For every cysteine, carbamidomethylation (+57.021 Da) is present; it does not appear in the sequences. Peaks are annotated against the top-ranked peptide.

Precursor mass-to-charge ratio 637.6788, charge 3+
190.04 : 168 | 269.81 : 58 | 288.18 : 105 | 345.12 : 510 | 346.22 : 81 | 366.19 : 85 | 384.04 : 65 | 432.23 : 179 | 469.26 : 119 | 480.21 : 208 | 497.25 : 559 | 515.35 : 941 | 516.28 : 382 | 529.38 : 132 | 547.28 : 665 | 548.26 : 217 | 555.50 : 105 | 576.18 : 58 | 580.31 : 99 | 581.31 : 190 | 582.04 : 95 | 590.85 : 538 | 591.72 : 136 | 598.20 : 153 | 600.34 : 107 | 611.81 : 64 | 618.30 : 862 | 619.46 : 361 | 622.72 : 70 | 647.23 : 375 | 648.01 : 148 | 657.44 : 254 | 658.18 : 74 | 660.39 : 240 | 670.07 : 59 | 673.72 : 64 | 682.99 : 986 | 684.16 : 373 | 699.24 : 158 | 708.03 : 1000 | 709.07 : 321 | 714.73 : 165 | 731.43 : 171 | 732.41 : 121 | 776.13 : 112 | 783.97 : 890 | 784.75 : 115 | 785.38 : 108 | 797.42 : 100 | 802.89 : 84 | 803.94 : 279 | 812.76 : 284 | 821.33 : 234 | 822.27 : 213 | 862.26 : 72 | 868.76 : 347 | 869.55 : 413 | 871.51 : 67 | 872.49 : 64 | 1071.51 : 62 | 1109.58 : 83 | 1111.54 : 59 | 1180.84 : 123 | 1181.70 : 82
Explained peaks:
288.18,y2
345.12,y3
432.23,y4
547.28,y5
618.30,y6
731.43,y7
657.44,y13(2+)
708.03,y14(2+)
821.33,y16(2+)
384.04,b4
497.25,b5
598.20,b6
1109.58,b11
555.50,b11(2+)
590.85,b12(2+)
647.23,b13(2+)
682.99,b14(2+)
783.97,b16(2+)
868.76,b18(2+)
785.38,y8-NH3
480.21,b5-NH3
580.31,b6-H2O
581.31,b6-NH3
582.04,b12-H2O(2+)
673.72,b14-H2O(2+)
469.26,a5
366.19,b4-H2O or y7(2+)
548.26,y5 M+1
619.46,y6 M+1
Peptide call: GLVNITPDVEAALADSGIR (near certain)
Modifications: none | Theoretical neutral mass: 1910.0109 Da | Precursor error: +1.9 ppm | Matched intensity: 62% | Cleavages seen: 12 of 18 | Species: Eubacterium limosum | Neutral mass: 1910.015 Da

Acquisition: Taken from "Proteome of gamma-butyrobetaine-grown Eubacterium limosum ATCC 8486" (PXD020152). Organism(s): Eubacterium limosum. Experimental condition: strain: ATCC 8486; genome: CP019962.1; material: cells; treatment: gamma-butyrobetaine as growth substrate; dose: 50 mM; medium: defined anaerobic low salt medium. The digest was prepared with trypsin. Spectrometer: Orbitrap Fusion. The fragment scans are low resolution (about ±0.5 m/z).